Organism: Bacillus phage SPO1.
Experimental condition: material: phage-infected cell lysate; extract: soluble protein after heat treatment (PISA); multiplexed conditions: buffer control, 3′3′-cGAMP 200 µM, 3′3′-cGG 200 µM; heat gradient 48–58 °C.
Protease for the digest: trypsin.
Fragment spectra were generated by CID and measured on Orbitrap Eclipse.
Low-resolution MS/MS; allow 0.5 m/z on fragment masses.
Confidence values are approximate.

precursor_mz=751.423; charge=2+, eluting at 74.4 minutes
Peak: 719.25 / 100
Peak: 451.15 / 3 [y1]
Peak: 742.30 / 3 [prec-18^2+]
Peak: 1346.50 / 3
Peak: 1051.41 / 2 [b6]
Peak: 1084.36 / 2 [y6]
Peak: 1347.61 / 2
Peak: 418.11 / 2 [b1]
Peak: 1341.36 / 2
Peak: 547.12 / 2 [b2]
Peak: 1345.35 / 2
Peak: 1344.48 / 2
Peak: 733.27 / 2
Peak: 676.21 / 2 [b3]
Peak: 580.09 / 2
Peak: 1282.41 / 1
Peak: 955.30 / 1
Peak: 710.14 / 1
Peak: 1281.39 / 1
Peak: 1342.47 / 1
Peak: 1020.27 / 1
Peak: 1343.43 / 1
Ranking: {"(+304.21)-IEEM(+15.99)VEK(+304.21)": 0.90}
Modified residues: a TMTpro tag on the N-terminus, oxidation on M4 and a TMTpro tag on K7
Theoretical neutral mass: 1500.8355 Da
Intensity explained: 12%
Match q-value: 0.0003